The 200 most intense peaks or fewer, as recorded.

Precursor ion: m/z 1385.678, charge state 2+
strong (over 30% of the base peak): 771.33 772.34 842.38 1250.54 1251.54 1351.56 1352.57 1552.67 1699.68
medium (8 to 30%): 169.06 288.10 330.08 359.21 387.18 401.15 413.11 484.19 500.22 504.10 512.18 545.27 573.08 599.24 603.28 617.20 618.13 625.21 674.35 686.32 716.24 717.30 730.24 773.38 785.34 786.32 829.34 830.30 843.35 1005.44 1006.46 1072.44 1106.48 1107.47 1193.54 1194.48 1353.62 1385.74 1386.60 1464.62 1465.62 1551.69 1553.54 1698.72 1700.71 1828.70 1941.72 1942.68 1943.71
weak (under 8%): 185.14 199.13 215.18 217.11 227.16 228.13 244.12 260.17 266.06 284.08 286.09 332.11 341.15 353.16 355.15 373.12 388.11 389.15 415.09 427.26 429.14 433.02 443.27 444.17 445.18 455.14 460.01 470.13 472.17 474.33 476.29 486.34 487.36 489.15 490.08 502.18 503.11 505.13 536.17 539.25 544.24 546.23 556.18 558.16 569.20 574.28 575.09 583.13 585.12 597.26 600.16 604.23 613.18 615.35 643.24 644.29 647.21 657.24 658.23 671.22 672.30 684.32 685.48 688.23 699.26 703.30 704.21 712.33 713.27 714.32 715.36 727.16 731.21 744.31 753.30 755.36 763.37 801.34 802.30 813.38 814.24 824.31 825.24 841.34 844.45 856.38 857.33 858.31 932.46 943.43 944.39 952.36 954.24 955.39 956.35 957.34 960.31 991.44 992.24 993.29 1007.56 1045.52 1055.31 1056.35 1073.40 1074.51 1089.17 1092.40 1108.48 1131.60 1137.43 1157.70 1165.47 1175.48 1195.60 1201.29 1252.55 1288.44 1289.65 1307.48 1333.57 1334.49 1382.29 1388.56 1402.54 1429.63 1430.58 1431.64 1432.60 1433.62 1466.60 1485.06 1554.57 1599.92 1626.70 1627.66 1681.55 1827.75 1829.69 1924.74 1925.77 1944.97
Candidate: VDGDICLLNEFSITGSTYAPEGEVLK (almost certain)
PTMs: none
Formula: C122H192N28O43S
Calculated mass: 2769.3419 Da
Share of listed intensity explained: 44%
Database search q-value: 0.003
Protein match: Sarcoplasmic/endoplasmic reticulum calcium ATPase 1 (ATP2A1, O14983)
Precursor neutral mass: 2769.341 Da
Order not shown by the fragments: V1-D4, G22-E23, L25-K26
Fragment assignments: {"771.33": "y7", "1351.56": "y13", "772.34": "y7 iso1", "1352.57": "y13 iso1", "1250.54": "y12", "842.38": "y8", "1552.67": "y15 iso1", "1251.54": "y12 iso1", "1551.69": "y15", "545.27": "y5", "716.24": "b7", "1005.44": "y9", "387.18": "b4", "1106.48": "y10", "1465.62": "y14 iso1", "1464.62": "y14", "603.28": "b6", "1698.72": "y16", "1072.44": "b10", "1193.54": "y11", "1006.46": "y9 iso1", "1107.47": "y10 iso1", "1194.48": "y11 iso1", "500.22": "b5", "1941.72": "y18", "359.21": "y3", "717.30": "b7 iso1", "674.35": "y6", "829.34": "b8", "688.23": "a7", "472.17": "a5", "801.34": "a8", "943.43": "b9", "657.24": "y6-NH3", "546.23": "y5 iso1", "1073.40": "b10 iso1", "1827.75": "y17", "753.30": "y7-H2O", "1055.31": "b10-NH3", "604.23": "b6 iso1", "260.17": "y2", "585.12": "b6-H2O", "1333.57": "y13-H2O", "1175.48": "y11-H2O", "341.15": "y3-H2O", "1402.54": "b13-NH3", "944.39": "b9 iso1", "244.12": "a3", "388.11": "b4 iso1", "1288.44": "b12-H2O"}

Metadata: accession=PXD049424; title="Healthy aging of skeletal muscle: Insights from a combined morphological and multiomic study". Origin (species): Homo sapiens. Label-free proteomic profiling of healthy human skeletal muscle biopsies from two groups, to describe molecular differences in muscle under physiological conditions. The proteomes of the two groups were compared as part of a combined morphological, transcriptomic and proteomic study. Experimental condition: material: skeletal muscle biopsy; clinical group: healthy (no neuromuscular disorder); extract: whole tissue protein lysate, tryptic digest. The digestion used trypsin. Spectra were recorded on Orbitrap Fusion Lumos using HCD fragmentation. Fragment m/z values are accurate only to about 0.5.